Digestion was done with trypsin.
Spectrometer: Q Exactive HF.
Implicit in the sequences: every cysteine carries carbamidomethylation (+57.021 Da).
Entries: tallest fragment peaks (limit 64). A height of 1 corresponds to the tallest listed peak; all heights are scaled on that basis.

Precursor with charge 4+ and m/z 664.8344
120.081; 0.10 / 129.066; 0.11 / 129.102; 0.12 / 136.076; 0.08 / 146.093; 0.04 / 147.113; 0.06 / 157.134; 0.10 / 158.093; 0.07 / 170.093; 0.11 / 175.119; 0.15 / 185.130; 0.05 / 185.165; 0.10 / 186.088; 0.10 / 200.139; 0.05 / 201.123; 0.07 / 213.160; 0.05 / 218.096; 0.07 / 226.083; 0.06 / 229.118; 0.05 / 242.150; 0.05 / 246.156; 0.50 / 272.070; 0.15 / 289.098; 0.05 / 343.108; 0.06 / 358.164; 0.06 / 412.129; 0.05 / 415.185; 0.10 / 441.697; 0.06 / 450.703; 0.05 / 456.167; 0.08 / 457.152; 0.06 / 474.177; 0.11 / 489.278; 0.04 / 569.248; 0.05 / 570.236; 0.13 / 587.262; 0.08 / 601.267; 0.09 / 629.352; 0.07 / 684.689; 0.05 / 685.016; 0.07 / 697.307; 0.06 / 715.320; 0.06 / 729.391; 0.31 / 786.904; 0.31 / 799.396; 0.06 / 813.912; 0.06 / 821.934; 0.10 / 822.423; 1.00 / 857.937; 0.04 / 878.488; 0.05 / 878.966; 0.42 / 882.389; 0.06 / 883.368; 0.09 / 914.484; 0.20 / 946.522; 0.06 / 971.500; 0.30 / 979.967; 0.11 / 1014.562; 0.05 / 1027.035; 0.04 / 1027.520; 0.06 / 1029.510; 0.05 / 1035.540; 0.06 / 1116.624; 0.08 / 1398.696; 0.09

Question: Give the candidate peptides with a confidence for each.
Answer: QCANLQNAIADAEQ[Deamidated]RGELALKDAR (90%)

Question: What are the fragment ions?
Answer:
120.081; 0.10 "?" / 129.066; 0.11 "?" / 129.102; 0.12 "?" / 136.076; 0.08 "?" / 146.093; 0.04 "?" / 147.113; 0.06 "?" / 157.134; 0.10 "int(AI-CO)" / 158.093; 0.07 "y1-NH3" / 170.093; 0.11 "?" / 175.119; 0.15 "y1" / 185.130; 0.05 "int(AI)" / 185.165; 0.10 "?" / 186.088; 0.10 "int(AN)" / 200.139; 0.05 "?" / 201.123; 0.07 "?" / 213.160; 0.05 "?" / 218.096; 0.07 "?" / 226.083; 0.06 "?" / 229.118; 0.05 "?" / 242.150; 0.05 "int(LQ)" / 246.156; 0.50 "y2" / 272.070; 0.15 "b2-NH3" / 289.098; 0.05 "b2" / 343.108; 0.06 "b3-NH3" / 358.164; 0.06 "?" / 412.129; 0.05 "?" / 415.185; 0.10 "?" / 441.697; 0.06 "?" / 450.703; 0.05 "?" / 456.167; 0.08 "b4-H2O" / 457.152; 0.06 "b4-NH3" / 474.177; 0.11 "b4" / 489.278; 0.04 "y4" / 569.248; 0.05 "b5-H2O" / 570.236; 0.13 "b5-NH3" / 587.262; 0.08 "b5" / 601.267; 0.09 "?" / 629.352; 0.07 "y11^2" / 684.689; 0.05 "?" / 685.016; 0.07 "?" / 697.307; 0.06 "b6-H2O" / 715.320; 0.06 "b6" / 729.391; 0.31 "y13^2" / 786.904; 0.31 "y14^2" / 799.396; 0.06 "?" / 813.912; 0.06 "y15-NH3^2" / 821.934; 0.10 "?" / 822.423; 1.00 "y15^2" / 857.937; 0.04 "?" / 878.488; 0.05 "?" / 878.966; 0.42 "y16^2" / 882.389; 0.06 "b8-H2O" / 883.368; 0.09 "b8-NH3" / 914.484; 0.20 "y17^2" / 946.522; 0.06 "?" / 971.500; 0.30 "y18^2" / 979.967; 0.11 "?" / 1014.562; 0.05 "?" / 1027.035; 0.04 "?" / 1027.520; 0.06 "?" / 1029.510; 0.05 "?" / 1035.540; 0.06 "y19^2" / 1116.624; 0.08 "?" / 1398.696; 0.09 "?"

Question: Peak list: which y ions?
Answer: y1, y2, y4, y11, y13, y14, y15, y16, y17, y18 and y19.

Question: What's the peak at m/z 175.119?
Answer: The peak at m/z 175.119 comes from y1, that is, the last residue (R), charge 1+.

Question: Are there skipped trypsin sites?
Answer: 2 skipped, after R15 and K21.